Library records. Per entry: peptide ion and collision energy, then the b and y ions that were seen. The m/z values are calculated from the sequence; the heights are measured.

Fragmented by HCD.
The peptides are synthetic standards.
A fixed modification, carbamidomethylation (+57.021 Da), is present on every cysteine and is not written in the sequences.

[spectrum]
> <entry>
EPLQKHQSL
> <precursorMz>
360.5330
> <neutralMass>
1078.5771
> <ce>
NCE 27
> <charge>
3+
Product m/z, Rel. Int., Ion
110.071, 4106, immonium H
132.102, 8393, y1
219.134, 5356, y2
367.203, 2678, b6^2
370.706, 6069, y6^2
427.248, 9999, y7^2
474.749, 2500, b8^2
475.775, 3571, y8^2
484.251, 2500, y4
612.346, 3393, y5
740.405, 2322, y6

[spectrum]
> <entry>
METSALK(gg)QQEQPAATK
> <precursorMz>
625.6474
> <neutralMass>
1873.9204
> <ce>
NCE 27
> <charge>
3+
Product m/z, Rel. Int., Ion
147.113, 1100, y1
244.147, 200, y5^2
248.160, 1899, y2
261.090, 7699, b2
319.198, 1500, y3
362.138, 1800, b3
390.235, 500, y4
436.727, 300, y8^2
438.218, 200, b7^2
487.287, 8700, y5
500.757, 300, y9^2
502.247, 400, b8^2
520.207, 600, b5
566.277, 200, b9^2
615.346, 3000, y6
621.826, 3601, y10^2
630.798, 300, b10^2
633.291, 800, b6
678.367, 2600, y11^2
713.886, 2400, y12^2
744.389, 4299, y7
757.402, 3601, y13^2
807.926, 9999, y14^2
872.447, 7900, y8
875.429, 600, b7
1000.506, 4699, y9
1003.488, 300, b8
1242.644, 1200, y10

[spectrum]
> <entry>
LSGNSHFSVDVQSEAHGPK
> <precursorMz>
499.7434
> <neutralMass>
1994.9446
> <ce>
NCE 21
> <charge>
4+
Product m/z, Rel. Int., Ion
201.123, 1100, b2
244.166, 300, y2
298.643, 100, b6^2
301.187, 200, y3
363.182, 200, y7^2
427.212, 200, y8^2
476.746, 300, y9^2
509.283, 200, y5
522.741, 600, b10^2
534.259, 100, y10^2
572.275, 200, b11^2
580.276, 200, y16^3
599.283, 5000, y17^3
627.310, 300, y12^2
628.294, 9999, y18^3
638.326, 200, y6
700.844, 300, y13^2
725.358, 800, y7
853.416, 100, y8

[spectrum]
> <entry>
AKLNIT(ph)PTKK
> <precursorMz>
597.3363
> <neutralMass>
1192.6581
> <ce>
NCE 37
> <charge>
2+
Product m/z, Rel. Int., Ion
147.113, 6498, y1
200.139, 8398, b2
275.208, 3401, y2
313.223, 4399, b3
427.266, 1200, b4
473.308, 9999, y4
881.449, 2700, y7
994.533, 3100, y8

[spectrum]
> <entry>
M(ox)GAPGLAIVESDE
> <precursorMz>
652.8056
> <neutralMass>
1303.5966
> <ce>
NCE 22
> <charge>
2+
Product m/z, Rel. Int., Ion
148.060, 5097, y1
205.064, 1899, b2
263.087, 3100, y2
276.101, 3000, b3
350.119, 5297, y3
479.162, 4799, y4
578.230, 7997, y5
614.297, 3999, b7
691.314, 1700, y6
727.381, 9999, b8
762.352, 900, y7
826.449, 5497, b9
955.492, 2800, b10
1029.510, 3200, y10
1042.524, 1000, b11
1157.551, 1100, b12

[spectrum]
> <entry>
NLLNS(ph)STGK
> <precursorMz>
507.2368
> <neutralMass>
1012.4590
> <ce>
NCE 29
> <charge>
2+
Product m/z, Rel. Int., Ion
147.113, 2800, y1
204.134, 800, y2
228.134, 7299, b2
305.182, 2199, y3
341.218, 3200, b3
392.214, 500, y4
559.212, 400, y5
673.255, 5800, y6
786.339, 9999, y7

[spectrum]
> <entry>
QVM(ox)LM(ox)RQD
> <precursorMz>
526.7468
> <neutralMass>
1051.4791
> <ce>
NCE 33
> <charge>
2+
Product m/z, Rel. Int., Ion
134.045, 600, y1
228.134, 3000, b2
262.103, 600, y2
339.666, 600, y5^2
375.170, 800, b3
396.199, 600, b6^2
413.183, 800, y6^2
418.204, 7001, y3
565.240, 8798, y4
678.324, 9999, y5
825.359, 7201, y6
924.428, 1200, y7

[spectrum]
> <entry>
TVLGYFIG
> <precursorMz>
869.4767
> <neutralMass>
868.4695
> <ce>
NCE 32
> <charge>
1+
Product m/z, Rel. Int., Ion
189.123, 1800, y2
201.123, 9999, b2
314.207, 2700, b3
336.192, 1500, y3
371.229, 7299, b4
534.292, 3000, b5
681.361, 2199, b6

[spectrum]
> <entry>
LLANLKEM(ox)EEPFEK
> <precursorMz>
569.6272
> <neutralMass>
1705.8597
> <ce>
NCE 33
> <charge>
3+
Product m/z, Rel. Int., Ion
147.113, 1999, y1
227.175, 5200, b2
260.642, 100, y4^2
276.155, 1800, y2
298.213, 1600, b3
423.224, 900, y3
463.202, 100, y7^2
520.277, 9999, y4
591.771, 1100, y9^2
705.334, 2700, y11^2
740.853, 2700, y12^2
778.362, 2099, y6
797.395, 900, y13^2
925.397, 2400, y7
1054.440, 4199, y8

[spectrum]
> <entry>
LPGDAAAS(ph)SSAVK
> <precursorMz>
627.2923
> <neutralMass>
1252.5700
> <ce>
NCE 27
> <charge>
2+
Product m/z, Rel. Int., Ion
147.113, 3000, y1
211.144, 1300, b2
246.181, 800, y2
383.193, 1400, b4
404.250, 600, y4
454.230, 700, b5
525.267, 1100, b6
570.750, 9999, y12^2
596.304, 900, b7
658.281, 500, y6
729.318, 1100, y7
800.355, 1300, y8
871.392, 900, y9
1043.441, 1999, y11
1140.493, 800, y12

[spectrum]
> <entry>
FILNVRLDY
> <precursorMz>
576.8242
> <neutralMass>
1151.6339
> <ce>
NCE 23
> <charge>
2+
Product m/z, Rel. Int., Ion
182.081, 1700, y1
261.160, 4699, b2
297.108, 300, y2
374.244, 800, b3
410.192, 200, y3
446.748, 900, y7^2
486.287, 1000, b8^2
488.287, 300, b4
503.290, 200, y8^2
566.293, 1000, y4
587.355, 200, b5
665.362, 900, y5
743.456, 300, b6
779.405, 3100, y6
856.540, 300, b7
892.489, 9999, y7
971.567, 1000, b8
1005.573, 300, y8

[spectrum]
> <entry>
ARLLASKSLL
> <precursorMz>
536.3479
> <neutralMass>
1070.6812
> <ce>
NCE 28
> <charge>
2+
Product m/z, Rel. Int., Ion
132.102, 600, y1
228.146, 600, b2
245.186, 2800, y2
332.218, 600, y3
370.742, 800, b7^2
414.259, 5698, b8^2
454.314, 1700, b4
460.313, 600, y4
470.801, 9999, b9^2
525.351, 3300, b5
547.345, 500, y5
612.383, 3798, b6
618.382, 400, y6
731.466, 300, y7
740.478, 8300, b7
827.510, 3200, b8
844.550, 400, y8
940.594, 400, b9